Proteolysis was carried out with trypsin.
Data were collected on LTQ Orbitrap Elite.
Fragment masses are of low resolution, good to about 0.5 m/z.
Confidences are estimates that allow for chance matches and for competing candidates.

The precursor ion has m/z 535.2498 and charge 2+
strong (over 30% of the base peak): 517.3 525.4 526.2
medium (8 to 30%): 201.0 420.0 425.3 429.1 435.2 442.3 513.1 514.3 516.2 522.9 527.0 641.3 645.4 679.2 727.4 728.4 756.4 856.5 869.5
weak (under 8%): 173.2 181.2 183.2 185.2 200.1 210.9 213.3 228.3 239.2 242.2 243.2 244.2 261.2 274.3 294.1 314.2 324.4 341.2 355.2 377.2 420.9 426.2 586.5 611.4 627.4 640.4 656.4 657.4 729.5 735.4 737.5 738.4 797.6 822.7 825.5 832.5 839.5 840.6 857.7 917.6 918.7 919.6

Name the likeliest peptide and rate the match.
AELDDTPM(ox)R(+6)
Assignment confidence: high, 99%

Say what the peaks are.
181.2 is y1, 425.3 is y3, 641.3 is y5, 756.4 is y6, 869.5 is y7, 435.2 is y7(2+), 201.0 is b2, 314.2 is b3, 429.1 is b4, 645.4 is b6, 738.4 is y6-18, 627.4 is b6-18, 173.2 is a2, 516.2 is a5, 426.2 is y3+i

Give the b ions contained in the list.
b2, b3, b4 and b6.